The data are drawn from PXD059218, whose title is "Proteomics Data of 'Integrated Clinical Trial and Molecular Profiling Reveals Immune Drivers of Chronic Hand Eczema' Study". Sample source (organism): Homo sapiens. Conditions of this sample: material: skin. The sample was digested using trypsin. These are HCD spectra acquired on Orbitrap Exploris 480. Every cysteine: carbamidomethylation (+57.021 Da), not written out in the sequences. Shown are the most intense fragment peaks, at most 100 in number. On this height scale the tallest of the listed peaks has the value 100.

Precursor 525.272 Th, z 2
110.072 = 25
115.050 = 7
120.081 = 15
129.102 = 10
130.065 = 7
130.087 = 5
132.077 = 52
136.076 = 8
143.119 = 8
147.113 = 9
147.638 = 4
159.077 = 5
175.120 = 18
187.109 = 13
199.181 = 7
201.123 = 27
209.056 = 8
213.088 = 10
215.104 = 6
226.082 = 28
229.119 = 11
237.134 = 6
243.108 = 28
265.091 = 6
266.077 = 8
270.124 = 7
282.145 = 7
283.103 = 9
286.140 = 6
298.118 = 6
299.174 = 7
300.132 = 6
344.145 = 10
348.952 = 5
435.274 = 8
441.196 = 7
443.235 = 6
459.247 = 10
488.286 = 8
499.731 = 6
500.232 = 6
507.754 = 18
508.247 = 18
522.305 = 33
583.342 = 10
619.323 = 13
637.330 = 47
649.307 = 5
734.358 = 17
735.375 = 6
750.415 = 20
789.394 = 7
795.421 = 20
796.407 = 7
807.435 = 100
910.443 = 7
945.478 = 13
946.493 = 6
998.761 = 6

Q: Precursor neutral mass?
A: 1048.529 Da, calculated as (m/z − 1.00728) × 2.

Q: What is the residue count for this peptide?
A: Number of residues: 9.

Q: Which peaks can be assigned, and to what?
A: 120.08: immonium F; 175.12: y1; 201.12: SL internal; 226.08: b2-NH3; 229.12: LD internal; 243.11: b2; 283.10: b3-NH3; 286.14: GLD internal; 299.17: QGL internal; 300.13: b3; 435.27: y3; 459.25: y8-H2O(2+); 522.31: y4; 619.32: y5-H2O; 637.33: y5; 750.42: y6; 807.44: y7

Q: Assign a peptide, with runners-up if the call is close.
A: NQGLDSLFR, probability 0.99

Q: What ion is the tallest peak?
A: The ion y7 gives the peak at m/z 807.435; it corresponds to the last 7 residues (GLDSLFR), charge 1+.